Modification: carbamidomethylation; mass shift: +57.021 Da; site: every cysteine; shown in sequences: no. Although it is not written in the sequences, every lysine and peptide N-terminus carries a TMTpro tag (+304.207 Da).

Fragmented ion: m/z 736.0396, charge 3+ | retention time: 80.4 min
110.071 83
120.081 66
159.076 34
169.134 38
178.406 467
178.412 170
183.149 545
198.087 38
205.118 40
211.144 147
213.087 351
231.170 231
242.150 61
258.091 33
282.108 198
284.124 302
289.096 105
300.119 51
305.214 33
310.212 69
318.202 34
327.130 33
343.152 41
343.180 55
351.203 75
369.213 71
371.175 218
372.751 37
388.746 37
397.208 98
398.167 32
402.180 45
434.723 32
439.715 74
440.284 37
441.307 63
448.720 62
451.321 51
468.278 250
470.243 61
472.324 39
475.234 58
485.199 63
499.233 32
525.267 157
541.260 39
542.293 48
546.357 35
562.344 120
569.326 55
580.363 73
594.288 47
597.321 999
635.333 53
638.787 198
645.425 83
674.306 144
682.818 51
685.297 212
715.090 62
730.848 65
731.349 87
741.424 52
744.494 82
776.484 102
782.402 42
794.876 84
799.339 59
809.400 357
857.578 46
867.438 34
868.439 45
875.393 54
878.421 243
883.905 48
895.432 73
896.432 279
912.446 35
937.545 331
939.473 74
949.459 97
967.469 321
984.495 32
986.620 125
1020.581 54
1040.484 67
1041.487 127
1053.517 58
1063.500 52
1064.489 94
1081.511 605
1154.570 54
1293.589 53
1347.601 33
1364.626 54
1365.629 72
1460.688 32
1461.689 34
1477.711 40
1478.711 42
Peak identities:
mz,ion
231.170,y2
282.108,PDS-H2O internal
284.124,PDA internal
300.119,PDS internal
305.214,intact tag
310.212,PIV internal
327.130,NPD internal
371.175,CPI internal
397.208,PDAL internal
398.167,ANPD internal
402.180,LQC internal
440.284,a1
441.307,y4
468.278,b1
470.243,CPIV internal
485.199,PDSAN internal
499.233,LQCP internal
525.267,PDALQ internal
569.326,a2
597.321,b2
685.297,PDALQC internal
809.400,b4
868.439,a5
878.421,b5-H2O
896.432,b5
939.473,a6
949.459,b6-H2O
967.469,b6
1053.517,a7
1063.500,b7-H2O
1064.489,b7-NH3
1081.511,b7
1293.589,b9
1347.601,b10-NH3
1364.626,b10
1365.629,b10+i
1460.688,b11-NH3
1461.689,b11-NH3+i
1477.711,b11
1478.711,b11+i
Plausible peptides:
1) YEPDSANPDALQCPIVL (confidence 0.99)
Modified residues: only the fixed ones
Calculated monoisotopic mass: 2205.0948 Da
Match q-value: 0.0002
Taxon: Homo sapiens
Neutral mass: 2205.097 Da
Specificity: one end was not made by the enzyme

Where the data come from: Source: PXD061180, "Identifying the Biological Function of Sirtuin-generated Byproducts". The origin of the sample is Homo sapiens. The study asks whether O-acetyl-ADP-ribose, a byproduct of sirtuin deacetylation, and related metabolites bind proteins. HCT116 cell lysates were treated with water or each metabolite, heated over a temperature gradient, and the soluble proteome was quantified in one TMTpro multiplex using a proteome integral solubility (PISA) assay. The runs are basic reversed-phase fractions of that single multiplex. Recorded for this sample: strain: HCT116; material: cell lysate; extract: soluble fraction after 48-58 °C heat gradient; multiplexed treatments: water control, O-acetyl-ADP-ribose, ADP-ribose, nicotinamide, NAD, AMP (1 mM each). The protease used was trypsin. Spectra from Orbitrap Fusion Lumos, fragmentation method HCD.